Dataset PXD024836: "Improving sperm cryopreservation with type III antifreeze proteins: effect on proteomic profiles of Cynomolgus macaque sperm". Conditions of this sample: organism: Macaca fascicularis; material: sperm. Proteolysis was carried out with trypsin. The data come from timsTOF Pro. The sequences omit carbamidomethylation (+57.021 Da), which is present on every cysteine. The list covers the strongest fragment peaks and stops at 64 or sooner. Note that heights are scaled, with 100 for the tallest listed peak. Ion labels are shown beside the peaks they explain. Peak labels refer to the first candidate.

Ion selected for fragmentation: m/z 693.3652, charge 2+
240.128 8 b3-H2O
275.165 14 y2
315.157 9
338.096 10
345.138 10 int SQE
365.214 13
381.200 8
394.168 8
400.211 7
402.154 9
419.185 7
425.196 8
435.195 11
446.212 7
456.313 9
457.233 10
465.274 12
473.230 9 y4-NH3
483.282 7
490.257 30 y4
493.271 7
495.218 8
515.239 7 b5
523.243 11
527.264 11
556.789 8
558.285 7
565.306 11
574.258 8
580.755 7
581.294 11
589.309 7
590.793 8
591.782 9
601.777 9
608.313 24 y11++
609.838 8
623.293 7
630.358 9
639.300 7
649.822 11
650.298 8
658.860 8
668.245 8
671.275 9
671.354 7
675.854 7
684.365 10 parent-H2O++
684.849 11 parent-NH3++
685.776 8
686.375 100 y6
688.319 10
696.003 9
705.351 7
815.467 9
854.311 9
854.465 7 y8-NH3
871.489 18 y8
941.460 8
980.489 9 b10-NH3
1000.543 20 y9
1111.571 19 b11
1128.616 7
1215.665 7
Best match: AVSQEGKPVTNQK, firm
Modified residues: none | Chemical formula: C58H100N18O21 | Monoisotopic mass: 1384.7310 Da | Error: -11.0 ppm | Bond coverage: 6 of 12 | Termini: one end was not made by the enzyme | Order not fixed by the main ion series: A1-V2, S3-Q4, G6-K7, P8-V9, T10-N11, Q12-K13